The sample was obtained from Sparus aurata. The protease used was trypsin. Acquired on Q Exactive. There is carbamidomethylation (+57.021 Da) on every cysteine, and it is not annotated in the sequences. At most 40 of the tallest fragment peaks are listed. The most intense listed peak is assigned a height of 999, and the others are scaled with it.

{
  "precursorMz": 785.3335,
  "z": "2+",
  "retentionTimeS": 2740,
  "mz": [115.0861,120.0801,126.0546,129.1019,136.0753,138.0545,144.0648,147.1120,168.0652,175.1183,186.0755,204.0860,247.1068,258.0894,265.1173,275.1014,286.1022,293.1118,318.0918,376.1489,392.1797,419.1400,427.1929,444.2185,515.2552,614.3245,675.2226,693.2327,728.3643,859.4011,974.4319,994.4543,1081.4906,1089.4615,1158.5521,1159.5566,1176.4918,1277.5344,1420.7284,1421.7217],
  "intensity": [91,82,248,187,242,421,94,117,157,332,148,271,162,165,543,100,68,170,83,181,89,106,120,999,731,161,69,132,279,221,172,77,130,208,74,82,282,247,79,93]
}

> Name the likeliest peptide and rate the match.
EYTSDDMNVAPGDR
Probability correct: 90%

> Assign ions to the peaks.
444.2185 [y4], 515.2552 [y5], 265.1173 [a2], 175.1183 [y1], 1176.4918 [y11], 728.3643 [y7], 1277.5344 [y12], 136.0753 [immonium Y], 859.4011 [y8], 1089.4615 [y10], 376.1489 [b3-H2O], 974.4319 [y9], 293.1118 [b2], 614.3245 [y6], 693.2327 [b6-H2O], 427.1929 [y4-NH3], 419.1400 [internal-TSDD], 275.1014 [b2-H2O], 318.0918 [internal-SDD]

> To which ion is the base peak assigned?
m/z 444.2185 is y4: the last 4 residues (PGDR), charge 1+.

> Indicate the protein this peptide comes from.
ARF guanine nucleotide exchange factor 2 (ARFGEF2, A0A671WX18), residues 1371 to 1384.

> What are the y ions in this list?
y1, y4, y5, y6, y7, y8, y9, y10, y11 and y12.